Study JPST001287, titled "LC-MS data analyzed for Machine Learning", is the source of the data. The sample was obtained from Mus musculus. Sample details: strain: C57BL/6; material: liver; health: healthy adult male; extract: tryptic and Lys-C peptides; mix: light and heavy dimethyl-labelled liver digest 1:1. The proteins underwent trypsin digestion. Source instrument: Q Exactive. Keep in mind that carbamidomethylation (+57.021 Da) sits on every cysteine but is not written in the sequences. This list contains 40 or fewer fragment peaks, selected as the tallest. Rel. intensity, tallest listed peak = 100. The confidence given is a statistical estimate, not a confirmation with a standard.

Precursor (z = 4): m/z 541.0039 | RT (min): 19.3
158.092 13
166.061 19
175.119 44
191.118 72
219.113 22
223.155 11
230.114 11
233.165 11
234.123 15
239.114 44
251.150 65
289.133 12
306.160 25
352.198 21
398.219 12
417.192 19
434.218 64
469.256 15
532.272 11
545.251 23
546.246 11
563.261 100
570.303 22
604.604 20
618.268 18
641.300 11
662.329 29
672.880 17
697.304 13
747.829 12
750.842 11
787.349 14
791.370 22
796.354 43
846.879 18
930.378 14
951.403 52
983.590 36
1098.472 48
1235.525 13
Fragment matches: y1+ +R (175.119) | y2+ +M (306.160) | y3+ +Q (434.218) | y4+ +E (563.261) | y5+ +V (662.329) | y6+ +E (791.370) | y7+ +C (951.403) | y8+ +F (1098.472) | y9+ +H (1235.525) | y9++ (618.268) | y11++ +GT (697.304) | y12++ +T (747.829) | y13++ +P (796.354) | y14++ +T (846.879) | b2+ +AF (219.113) | b4+ +IH (469.256) | b5+ +T (570.303) | b10++ (532.272) | y1-NH3+ (158.092) | y2-NH3+ (289.133) | y3-NH3+ (417.192) | y4-H2O+ (545.251) | y13-H2O++ (787.349) | a2+ (191.118) | int. IH-CO (223.155) | int. HT (239.114) | int. IH (251.150) | int. IHT (352.198) | int. FIH (398.219)
Leading candidate: AFIHTPTGTHFCEVEQMR
Match confidence: 0.99
Other candidates: n/a
Modified residues: only the fixed ones
Elemental formula: C94H141N27O28S2
Intensity explained: 83%
Source protein: Uricase (Uox, P25688)
Neutral mass: 2159.986 Da